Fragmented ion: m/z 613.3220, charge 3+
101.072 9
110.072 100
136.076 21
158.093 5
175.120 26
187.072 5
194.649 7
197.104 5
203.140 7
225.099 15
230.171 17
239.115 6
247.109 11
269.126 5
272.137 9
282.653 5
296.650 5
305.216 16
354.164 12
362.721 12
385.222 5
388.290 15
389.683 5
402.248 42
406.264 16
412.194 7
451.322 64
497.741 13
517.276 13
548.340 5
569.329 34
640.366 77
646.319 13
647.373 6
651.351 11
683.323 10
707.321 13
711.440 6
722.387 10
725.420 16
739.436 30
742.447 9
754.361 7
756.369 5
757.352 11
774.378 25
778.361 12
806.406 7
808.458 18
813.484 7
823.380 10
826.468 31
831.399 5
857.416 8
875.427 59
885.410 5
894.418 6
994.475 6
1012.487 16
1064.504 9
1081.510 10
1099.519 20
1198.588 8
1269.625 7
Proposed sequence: (+304.21)-TYAVSHTQEDLNR
How sure: 99%
Other candidates: -
Modifications: a TMTpro tag on the N-terminus | Precursor mass error: +8.2 ppm | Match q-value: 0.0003 | Source protein: UDP-glucuronosyltransferase 1A7 (Ugt1a7, Q6ZQM8) | Location: 76-88 | Taxon: Mus musculus | Neutral mass: 1836.944 Da | Stretches of unproven order: L11-N12
Annotated peaks: y1 = 175.12 | y3 = 402.25 | y4 = 517.28 | y5 = 646.32 | y6 = 774.38 | y7 = 875.43 | y8 = 1012.49 | y9 = 1099.52 | y10 = 1198.59 | y11 = 1269.63 | b1 = 406.26 | b2 = 569.33 | b3 = 640.37 | b4 = 739.44 | b5 = 826.47 | y1-NH3 = 158.09 | y2-NH3 = 272.14 | y3-NH3 = 385.22 | y6-H2O = 756.37 | y6-NH3 = 757.35 | y7-H2O = 857.42 | y8-H2O = 994.48 | y8-H2O^2+ = 497.74 | y9-H2O = 1081.51 | b5-H2O = 808.46 | a4 = 711.44 | internal SH-CO = 197.10 | internal SH = 225.10 | internal HT = 239.12 | imm Q = 101.07 | imm H = 110.07 | imm Y = 136.08 | intact tag = 305.22

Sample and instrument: The specimen is from Mus musculus. Sample conditions: run type: fraction series; material: white adipose tissue; fraction: basic pH reverse phase fraction 19. Protein cleavage by trypsin. Fragmentation was carried out by HCD, with Q Exactive HF as the instrument.